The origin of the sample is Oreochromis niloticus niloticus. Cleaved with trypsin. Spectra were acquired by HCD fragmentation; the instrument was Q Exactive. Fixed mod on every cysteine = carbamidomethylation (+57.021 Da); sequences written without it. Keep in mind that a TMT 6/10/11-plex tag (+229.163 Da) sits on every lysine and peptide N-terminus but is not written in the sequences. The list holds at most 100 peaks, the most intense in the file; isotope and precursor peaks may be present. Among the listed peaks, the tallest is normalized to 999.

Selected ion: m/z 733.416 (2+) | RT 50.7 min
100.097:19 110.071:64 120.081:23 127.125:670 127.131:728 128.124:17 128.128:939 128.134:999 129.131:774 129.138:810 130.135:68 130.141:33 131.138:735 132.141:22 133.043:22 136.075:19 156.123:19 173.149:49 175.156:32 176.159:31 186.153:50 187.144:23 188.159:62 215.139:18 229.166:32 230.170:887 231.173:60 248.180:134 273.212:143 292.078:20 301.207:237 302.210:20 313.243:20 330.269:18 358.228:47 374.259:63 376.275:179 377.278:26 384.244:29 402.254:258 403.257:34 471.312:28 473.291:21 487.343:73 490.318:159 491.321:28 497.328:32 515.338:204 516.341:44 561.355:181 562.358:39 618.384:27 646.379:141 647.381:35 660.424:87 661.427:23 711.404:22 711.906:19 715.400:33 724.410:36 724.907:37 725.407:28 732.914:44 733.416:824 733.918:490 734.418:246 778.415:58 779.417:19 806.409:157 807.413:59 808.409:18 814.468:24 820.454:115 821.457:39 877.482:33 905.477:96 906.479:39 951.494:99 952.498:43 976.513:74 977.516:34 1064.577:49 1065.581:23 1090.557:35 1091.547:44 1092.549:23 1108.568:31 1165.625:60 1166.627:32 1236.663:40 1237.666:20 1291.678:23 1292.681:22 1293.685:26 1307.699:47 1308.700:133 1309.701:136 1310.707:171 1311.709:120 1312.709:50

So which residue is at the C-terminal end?
Lysine, written K.

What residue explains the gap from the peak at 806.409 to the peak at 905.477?
The spacing of 99.068 matches valine (V), whose residue mass is 99.068.

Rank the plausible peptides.
ATLMCVANK 99%

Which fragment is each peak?
reporter ion 127.13, reporter ion 127.13, reporter ion 128.12, reporter ion 128.13, reporter ion 128.13, reporter ion 129.13, reporter ion 129.14, reporter ion 130.14, reporter ion 130.14, reporter ion 131.14, reporter ion isotope 132.14, imm. C(cam) 133.04, int. TL-CO 187.14, int. TL 215.14, cleaved tag 230.17, cleaved tag isotope 231.17, a(1) 273.21, int. MC 292.08, b(1) 301.21, b(1) isotope 302.21, a(2) 374.26, y(1) 376.28, y(1) isotope 377.28, b(2)-H2O 384.24, b(2) 402.25, b(2) isotope 403.26, y(2)-NH3 473.29, a(3) 487.34, y(2) 490.32, y(2) isotope 491.32, b(3)-H2O 497.33, b(3) 515.34, b(3) isotope 516.34, y(3) 561.36, y(3) isotope 562.36, a(4) 618.38, b(4) 646.38, b(4) isotope 647.38, y(4) 660.42, y(4) isotope 661.43, prec-H2O(2+) 724.41, prec-NH3(2+) 724.91, prec-NH3(2+) isotope 725.41, prec(2+) 733.42, prec(2+) isotope 733.92, prec(2+) 2nd isotope 734.42, a(5) 778.42, a(5) isotope 779.42, b(5) 806.41, b(5) isotope 807.41, b(5) 2nd isotope 808.41, y(5) 820.45, y(5) isotope 821.46, a(6) 877.48, b(6) 905.48, b(6) isotope 906.48, y(6) 951.49, y(6) isotope 952.50, b(7) 976.51, b(7) isotope 977.52, y(7) 1064.58, y(7) isotope 1065.58, b(8) 1090.56, y(8) 1165.63, y(8) isotope 1166.63

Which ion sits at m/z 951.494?
m/z 951.494 = y(6); the last 6 residues (MCVANK), charge 1+.

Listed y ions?
y1, y2, y3, y4, y5, y6, y7 and y8.

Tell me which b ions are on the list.
b1, b2, b3, b4, b5, b6, b7 and b8.